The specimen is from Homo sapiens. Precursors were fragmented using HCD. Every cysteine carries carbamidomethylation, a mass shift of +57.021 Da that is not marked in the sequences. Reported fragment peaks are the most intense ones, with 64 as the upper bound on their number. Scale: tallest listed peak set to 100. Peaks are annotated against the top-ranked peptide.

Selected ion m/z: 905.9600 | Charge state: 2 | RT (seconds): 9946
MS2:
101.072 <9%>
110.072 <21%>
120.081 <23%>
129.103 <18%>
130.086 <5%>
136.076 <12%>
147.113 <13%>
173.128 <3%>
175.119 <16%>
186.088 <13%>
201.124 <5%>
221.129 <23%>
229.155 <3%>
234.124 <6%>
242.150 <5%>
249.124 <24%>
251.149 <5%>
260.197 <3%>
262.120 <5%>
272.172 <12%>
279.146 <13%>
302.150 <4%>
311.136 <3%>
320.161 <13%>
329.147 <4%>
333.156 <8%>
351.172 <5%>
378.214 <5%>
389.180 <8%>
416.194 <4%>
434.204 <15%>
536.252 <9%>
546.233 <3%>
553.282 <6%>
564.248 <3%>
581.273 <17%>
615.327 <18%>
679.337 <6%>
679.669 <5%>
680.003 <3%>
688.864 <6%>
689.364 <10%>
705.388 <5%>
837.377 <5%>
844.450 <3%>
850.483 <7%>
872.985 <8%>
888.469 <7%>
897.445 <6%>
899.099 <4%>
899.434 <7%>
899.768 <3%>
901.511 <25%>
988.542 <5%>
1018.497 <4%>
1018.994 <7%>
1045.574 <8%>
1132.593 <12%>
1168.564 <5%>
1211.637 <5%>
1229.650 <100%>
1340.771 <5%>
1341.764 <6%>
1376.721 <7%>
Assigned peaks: 175.119 y1 +R, 705.388 y7, 901.511 y9 +PV, 988.542 y10 +S, 1045.574 y11 +G, 1132.593 y12 +S, 1229.650 y13 +P, 615.327 y13++, 1376.721 y14 +F, 688.864 y14++, 249.124 b2 +TF, 320.161 b3 +A, 434.204 b4 +N, 581.273 b5 +F, 1211.637 y13-H2O, 302.150 b3-H2O, 416.194 b4-H2O, 564.248 b5-NH3, 221.129 a2, 553.282 a5, 186.088 int. AN, 234.124 int. NF-CO, 262.120 int. NF, 329.147 int. PSGS, 333.156 int. FAN, 389.180 int. FPSG, 120.081 F immonium, 689.364 y14++ M+1
Matches:
#1 TFANFPSGSPVSASTLAR picked at isotope +1	0.90
Calculated monoisotopic mass: 1808.9057 Da; Share of listed intensity explained: 62%; Bond coverage: 10 of 17; Protein: E3 ubiquitin-protein ligase XIAP (XIAP, P98170); Protein positions: 32-49; Neutral mass: 1809.905 Da (M+1 peak); Order not fixed by the main ion series: T1-F2, P10-V11, S12-A17